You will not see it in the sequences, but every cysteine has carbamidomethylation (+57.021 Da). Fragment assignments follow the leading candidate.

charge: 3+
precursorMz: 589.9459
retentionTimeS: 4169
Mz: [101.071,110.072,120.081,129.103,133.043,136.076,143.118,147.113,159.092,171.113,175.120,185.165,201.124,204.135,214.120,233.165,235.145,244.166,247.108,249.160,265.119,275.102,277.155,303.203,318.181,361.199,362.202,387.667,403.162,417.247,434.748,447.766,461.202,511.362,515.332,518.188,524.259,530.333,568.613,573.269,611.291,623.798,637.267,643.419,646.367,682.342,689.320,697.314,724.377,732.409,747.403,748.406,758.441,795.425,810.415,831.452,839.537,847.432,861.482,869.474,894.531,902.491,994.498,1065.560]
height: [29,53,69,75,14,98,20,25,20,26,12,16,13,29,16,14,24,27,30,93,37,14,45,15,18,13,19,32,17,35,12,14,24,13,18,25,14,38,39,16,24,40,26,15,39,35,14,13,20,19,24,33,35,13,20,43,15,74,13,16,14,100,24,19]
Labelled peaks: y1-H2O at 129.10, b7 at 847.43, Imm-F at 120.08, Imm-H at 110.07, b10++ at 623.80, parent-CH4SO+++ at 568.61, y6++ at 387.67, y2 at 244.17, y5 at 637.27, y1 at 147.11, y7++ at 461.20, b8 at 994.50, b6 at 732.41, y5-CH4SO at 573.27, b11++ at 689.32
Proposed peptides:
- RVFITDDFHDMM(ox)PK (55%)
- RVFITDDFHDM(ox)MPK (45%)
The doubt is over which residue is modified.
Further peaks fit a co-eluting peptide: IYAGQMAVLGR, charge 2, m/z 589.83; its peaks: y1 at 175.12, b2 at 277.16, y5 at 515.33, y8 at 831.45, y9 at 902.49, y10 at 1065.56

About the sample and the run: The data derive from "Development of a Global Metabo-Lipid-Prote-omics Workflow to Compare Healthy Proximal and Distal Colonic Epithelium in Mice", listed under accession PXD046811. Organism(s): Mus musculus. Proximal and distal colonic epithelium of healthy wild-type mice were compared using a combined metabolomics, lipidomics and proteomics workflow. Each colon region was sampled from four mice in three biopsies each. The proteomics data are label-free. Recorded for this sample: genotype: wild type; health: healthy. Proteolysis: trypsin. Fragmentation was carried out by HCD, with Q Exactive HF-X as the instrument.